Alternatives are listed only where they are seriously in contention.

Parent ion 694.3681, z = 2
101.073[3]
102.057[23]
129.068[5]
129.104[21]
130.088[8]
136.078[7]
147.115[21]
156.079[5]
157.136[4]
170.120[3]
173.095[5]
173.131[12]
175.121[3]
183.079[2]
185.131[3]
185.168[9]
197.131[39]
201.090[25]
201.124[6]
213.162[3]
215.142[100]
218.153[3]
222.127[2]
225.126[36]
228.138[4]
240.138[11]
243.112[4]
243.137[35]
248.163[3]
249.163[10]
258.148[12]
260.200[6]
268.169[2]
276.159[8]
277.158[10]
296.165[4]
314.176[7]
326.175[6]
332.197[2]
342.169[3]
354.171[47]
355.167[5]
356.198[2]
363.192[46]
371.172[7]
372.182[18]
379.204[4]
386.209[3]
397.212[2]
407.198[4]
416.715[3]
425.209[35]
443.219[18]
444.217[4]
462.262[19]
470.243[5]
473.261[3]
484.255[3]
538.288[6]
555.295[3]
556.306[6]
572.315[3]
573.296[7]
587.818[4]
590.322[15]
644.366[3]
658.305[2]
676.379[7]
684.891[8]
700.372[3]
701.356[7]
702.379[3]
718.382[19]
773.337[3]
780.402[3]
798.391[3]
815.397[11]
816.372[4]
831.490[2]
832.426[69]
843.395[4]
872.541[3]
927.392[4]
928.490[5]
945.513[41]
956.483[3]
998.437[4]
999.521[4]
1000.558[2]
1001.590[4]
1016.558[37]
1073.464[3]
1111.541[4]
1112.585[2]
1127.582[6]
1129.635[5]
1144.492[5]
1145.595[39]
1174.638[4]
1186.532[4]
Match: EIEALNQQVSEK
Match probability: 99%
Also possible: -
Molecular formula: C58H98N16O23 | Error: +16.3 ppm | Intensity explained: 75% | Bonds covered: 10 of 11 | From protein: 3D domain-containing protein (RAK27_02780, A0AAW9JVB1) | Location: 63-74 | Order taken from the database: E1-I2
Annotation:
- 101.073: Imm-Q
- 102.057: a1
- 129.104: y1-H2O
- 130.088: y1-NH3
- 147.115: y1
- 157.136: AL-CO internal
- 173.095: EA-CO internal
- 183.079: EA-H2O internal
- 185.131: AL internal
- 201.090: EA internal
- 215.142: a2
- 225.126: b2-H2O
- 228.138: LN internal
- 243.112: NQ internal
- 243.137: b2
- 258.148: y2-H2O
- 276.159: y2
- 296.165: IEA-H2O internal
- 314.176: IEA internal
- 354.171: b3-H2O
- 356.198: LNQ internal
- 363.192: y3
- 371.172: NQQ internal
- 372.182: b3
- 416.715: y7²⁺
- 425.209: b4-H2O
- 443.219: b4
- 444.217: QVSE internal
- 462.262: y4
- 470.243: NQQV internal
- 473.261: y8²⁺
- 484.255: LNQQ internal
- 556.306: b5
- 572.315: y5-H2O
- 573.296: y10²⁺
- 590.322: y5
- 700.372: y6-H2O
- 701.356: y6-NH3
- 718.382: y6
- 780.402: b7-H2O
- 815.397: y7-NH3
- 832.426: y7
- 928.490: y8-NH3
- 945.513: y8
- 999.521: y9-NH3
- 1016.558: y9
- 1127.582: y10-H2O
- 1145.595: y10

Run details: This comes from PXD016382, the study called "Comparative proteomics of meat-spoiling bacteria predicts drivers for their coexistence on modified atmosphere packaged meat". Recorded for this sample: material: bacterial cells; medium: meat simulation medium; time: exponential growth phase. The protease here was trypsin. Fragmentation: HCD; instrument: Q Exactive HF-X.